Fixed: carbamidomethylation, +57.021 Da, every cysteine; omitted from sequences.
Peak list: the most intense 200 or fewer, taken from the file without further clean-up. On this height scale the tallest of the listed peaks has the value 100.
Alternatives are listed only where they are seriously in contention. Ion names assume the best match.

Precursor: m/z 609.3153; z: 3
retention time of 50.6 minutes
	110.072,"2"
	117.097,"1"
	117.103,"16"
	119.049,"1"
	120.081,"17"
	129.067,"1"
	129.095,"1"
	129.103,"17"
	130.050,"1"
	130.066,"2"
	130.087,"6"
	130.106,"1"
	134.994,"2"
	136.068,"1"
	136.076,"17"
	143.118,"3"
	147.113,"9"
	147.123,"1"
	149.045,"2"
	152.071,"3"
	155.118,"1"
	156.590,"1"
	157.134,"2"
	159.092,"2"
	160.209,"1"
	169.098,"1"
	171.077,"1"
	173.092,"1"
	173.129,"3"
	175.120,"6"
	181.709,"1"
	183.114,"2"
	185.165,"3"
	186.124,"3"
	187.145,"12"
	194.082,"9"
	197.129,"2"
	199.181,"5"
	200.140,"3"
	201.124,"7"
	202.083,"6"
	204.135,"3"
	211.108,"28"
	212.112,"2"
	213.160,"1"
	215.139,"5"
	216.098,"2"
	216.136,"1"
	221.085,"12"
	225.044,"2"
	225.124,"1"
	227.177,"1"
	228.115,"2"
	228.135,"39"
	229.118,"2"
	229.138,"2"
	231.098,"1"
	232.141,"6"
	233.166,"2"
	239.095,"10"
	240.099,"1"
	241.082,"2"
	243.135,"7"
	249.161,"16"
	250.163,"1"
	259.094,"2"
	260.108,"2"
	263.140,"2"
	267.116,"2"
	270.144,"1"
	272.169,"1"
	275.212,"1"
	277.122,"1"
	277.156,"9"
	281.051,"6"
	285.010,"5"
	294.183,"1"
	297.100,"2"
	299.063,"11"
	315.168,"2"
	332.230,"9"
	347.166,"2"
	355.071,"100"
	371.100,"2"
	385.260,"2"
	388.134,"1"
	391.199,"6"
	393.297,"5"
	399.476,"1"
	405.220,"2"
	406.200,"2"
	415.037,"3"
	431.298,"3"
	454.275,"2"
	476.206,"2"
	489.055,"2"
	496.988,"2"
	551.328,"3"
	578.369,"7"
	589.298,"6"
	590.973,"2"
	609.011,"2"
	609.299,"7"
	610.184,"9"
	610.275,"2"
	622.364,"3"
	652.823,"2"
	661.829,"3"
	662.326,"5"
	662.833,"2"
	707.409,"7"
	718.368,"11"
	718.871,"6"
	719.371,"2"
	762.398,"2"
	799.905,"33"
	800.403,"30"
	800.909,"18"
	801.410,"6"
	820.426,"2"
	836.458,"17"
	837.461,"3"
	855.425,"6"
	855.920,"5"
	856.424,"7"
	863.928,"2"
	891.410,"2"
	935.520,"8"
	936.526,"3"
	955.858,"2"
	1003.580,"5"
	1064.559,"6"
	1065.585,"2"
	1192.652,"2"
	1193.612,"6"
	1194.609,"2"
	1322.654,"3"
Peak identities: 120.08: imm(F), 129.10: y(1)-H2O, 130.09: y(1)-NH3, 136.08: imm(Y), 147.11: y(1), 200.14: a(2), 211.11: b(2)-NH3, 212.11: b(2)-NH3 M+1, 228.14: b(2), 229.14: b(2) M+1, 275.21: y(2), 332.23: y(3), 388.13: int EQ(+0.98)E, 391.20: b(3), 406.20: int YLE, 431.30: y(4), 578.37: y(5), 652.82: y(11)-H2O++, 661.83: y(11)++, 662.33: y(11)++ M+1, 662.83: y(11)++ M+2, 707.41: y(6), 718.37: y(12)++, 718.87: y(12)++ M+1, 719.37: y(12)++ M+2, 799.91: y(13)++, 800.40: y(13)++ M+1, 800.91: y(13)++ M+2, 801.41: y(13)++ M+3, 836.46: y(7), 837.46: y(7) M+1, 855.43: y(14)-NH3++, 855.92: y(14)-NH3++ M+1, 856.42: y(14)-NH3++ M+2, 863.93: y(14)++, 891.41: b(7), 935.52: y(8), 936.53: y(8) M+1, 1064.56: y(9), 1193.61: y(10), 1194.61: y(10) M+1, 1322.65: y(11)
ID: VQYLEQ(+0.98)EVEEFVGKK
Est. probability: 99%
Monoisotopic mass: 1824.9145 Da
Error: +5.2 ppm
Organism: Homo sapiens
Observed mass: 1824.924 Da

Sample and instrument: The sample comes from Homo sapiens. Enzyme: trypsin. Fragmentation = HCD.